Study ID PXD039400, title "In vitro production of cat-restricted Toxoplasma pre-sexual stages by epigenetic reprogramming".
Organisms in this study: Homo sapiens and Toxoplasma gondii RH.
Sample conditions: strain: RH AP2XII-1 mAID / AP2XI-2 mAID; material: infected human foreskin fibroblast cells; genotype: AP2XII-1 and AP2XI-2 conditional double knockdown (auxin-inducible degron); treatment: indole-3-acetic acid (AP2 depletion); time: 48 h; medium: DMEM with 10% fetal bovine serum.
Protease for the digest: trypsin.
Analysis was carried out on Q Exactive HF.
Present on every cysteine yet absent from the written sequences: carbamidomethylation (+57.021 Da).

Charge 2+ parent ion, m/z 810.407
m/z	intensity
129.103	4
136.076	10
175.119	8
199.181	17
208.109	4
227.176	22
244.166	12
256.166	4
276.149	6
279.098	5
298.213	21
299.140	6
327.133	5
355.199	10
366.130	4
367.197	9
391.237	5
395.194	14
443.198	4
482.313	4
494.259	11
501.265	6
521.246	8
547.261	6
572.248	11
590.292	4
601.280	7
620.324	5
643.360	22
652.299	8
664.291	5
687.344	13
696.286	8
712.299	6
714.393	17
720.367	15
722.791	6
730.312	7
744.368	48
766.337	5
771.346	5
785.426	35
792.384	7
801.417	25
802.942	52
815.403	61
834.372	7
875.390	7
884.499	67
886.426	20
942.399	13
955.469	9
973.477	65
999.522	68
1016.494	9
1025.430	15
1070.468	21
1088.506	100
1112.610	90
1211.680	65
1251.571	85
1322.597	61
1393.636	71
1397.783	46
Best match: LLAAYDSAAGWQEPK
Match probability: 99%
Not ruled out: none in contention
Modifications: none
Molecular formula: C74H110N18O23
Calculated mass: 1618.7991 Da
Matched intensity: 48%
Bond coverage: 11 of 14
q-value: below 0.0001
Source protein: ATPTG10-like domain-containing protein (BN1205_030960, B9PZM9)
Protein positions: 28-42
Measured neutral mass: 1618.799 Da
Order taken from the database: Q12-E13, P14-K15
Peak assignments: 129.103 = y1-H2O; 136.076 = immonium Y; 199.181 = a2; 227.176 = b2; 244.166 = y2; 256.166 = LAA internal; 279.098 = YD internal; 298.213 = b3; 355.199 = y3-H2O; 366.130 = YDS internal; 501.265 = y4; 687.344 = y5; 744.368 = y6; 801.417 = parent-H2O++; 815.403 = y7; 886.426 = y8; 955.469 = y9-H2O; 973.477 = y9; 1088.506 = y10; 1251.571 = y11; 1322.597 = y12; 1393.636 = y13